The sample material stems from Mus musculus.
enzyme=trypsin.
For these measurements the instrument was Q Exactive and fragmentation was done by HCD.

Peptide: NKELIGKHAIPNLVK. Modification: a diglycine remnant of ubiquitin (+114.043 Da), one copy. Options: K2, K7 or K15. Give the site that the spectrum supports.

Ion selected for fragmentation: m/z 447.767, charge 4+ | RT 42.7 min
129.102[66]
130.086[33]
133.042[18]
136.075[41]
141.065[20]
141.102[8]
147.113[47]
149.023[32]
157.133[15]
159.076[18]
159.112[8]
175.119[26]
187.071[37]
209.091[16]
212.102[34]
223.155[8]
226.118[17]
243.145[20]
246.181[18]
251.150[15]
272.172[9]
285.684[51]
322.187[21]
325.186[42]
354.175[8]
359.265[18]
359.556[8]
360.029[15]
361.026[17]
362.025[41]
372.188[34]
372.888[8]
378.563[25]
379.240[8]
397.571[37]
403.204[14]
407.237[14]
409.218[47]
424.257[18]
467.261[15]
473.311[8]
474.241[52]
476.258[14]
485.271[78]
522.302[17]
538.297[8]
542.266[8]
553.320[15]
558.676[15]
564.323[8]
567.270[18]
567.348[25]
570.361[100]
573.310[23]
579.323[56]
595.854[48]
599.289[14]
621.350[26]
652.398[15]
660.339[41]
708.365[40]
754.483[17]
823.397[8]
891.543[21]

The site is K7: NKELIGK(gg)HAIPNLVK. The signal assigned to y10^3+ at 397.571, b4 at 485.271 and y10^2+ at 595.854 is compatible with K7 and not with K2. Looking at y1 at 147.113, y5^2+ at 285.684 and y5 at 570.361, the match is with K7, not with K15.

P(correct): 0.99
What each peak is: y1-H2O 129.102, y1-NH3 130.086, y1 147.113, PN internal 212.102, b2-NH3 226.118, b2 243.145, y2 246.181, y5^2+ 285.684, HAI internal 322.187, IPN internal 325.186, b3-H2O 354.175, y3 359.265, b3 372.188, y9^3+ 378.563, y10^3+ 397.571, PNLV internal 424.257, b4-H2O 467.261, y4 473.311, b4 485.271, y14^3+ 558.676, K(gg)HAI internal 564.323, y9^2+ 567.348, y5 570.361, y10^2+ 595.854, y11^2+ 652.398, y7 754.483, y8 891.543
Apparently also in the isolation window: HIGVC(cam)ISVANNR, charge 3, m/z 447.24; its peaks: y1 175.119, b2 251.150, y3 403.204, b4 407.237, y4 474.241, b5 567.270, y5 573.310, y6 660.339